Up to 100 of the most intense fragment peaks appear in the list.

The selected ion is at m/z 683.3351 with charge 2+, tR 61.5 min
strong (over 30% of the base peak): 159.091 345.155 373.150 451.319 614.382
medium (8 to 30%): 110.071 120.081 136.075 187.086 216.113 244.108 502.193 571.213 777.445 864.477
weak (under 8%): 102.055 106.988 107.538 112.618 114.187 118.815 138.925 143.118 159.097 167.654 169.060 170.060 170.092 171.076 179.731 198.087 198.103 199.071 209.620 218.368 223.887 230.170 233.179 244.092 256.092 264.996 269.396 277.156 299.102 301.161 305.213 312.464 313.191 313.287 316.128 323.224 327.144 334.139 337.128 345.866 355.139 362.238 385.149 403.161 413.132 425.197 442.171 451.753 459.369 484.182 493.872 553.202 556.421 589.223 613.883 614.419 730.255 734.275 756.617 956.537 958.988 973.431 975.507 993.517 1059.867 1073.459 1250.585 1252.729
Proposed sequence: (+42.01)-SGWESYYK(+304.21)
P(correct): 0.99
Competing matches: none in contention
PTMs: acetylation on the N-terminus and a TMTpro tag on K8; Formula: C58[13C]7H89N11[15N]2O19; Calculated monoisotopic mass: 1364.6573 Da; Intensity explained: 74%; Protein match: X-ray repair cross-complementing protein 6 (XRCC6, P12956); Location: 2-9
Peak assignments: a1 (102.055); Imm-Y (136.075); Imm-W (159.091); b2-H2O (169.060); GW-CO internal (216.113); GW internal (244.108); tag ion (305.213); WE internal (316.128); a3 (345.155); b3-H2O (355.139); b3 (373.150); WES-H2O internal (385.149); WES internal (403.161); y1 (451.319); b4-H2O (484.182); b4 (502.193); b5-H2O (571.213); b5 (589.223); y2 (614.382); b6-H2O (734.275); y3 (777.445); y4 (864.477); y5-H2O (975.507); y5 (993.517)

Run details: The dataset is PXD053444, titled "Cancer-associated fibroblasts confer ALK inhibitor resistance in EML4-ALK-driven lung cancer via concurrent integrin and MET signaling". The sample analysed here came from Homo sapiens. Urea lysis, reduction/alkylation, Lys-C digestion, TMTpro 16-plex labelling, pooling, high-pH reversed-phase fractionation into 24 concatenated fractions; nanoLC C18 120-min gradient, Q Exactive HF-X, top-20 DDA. Sample details: run type: fraction series; extract: whole proteome (no phospho-enrichment); tmt channels: vehicle (DMSO) or ALK inhibitor (AL1), monoculture or coculture with fibroblasts, 4 replicates each; fraction: 11. How were the ions fragmented? By HCD.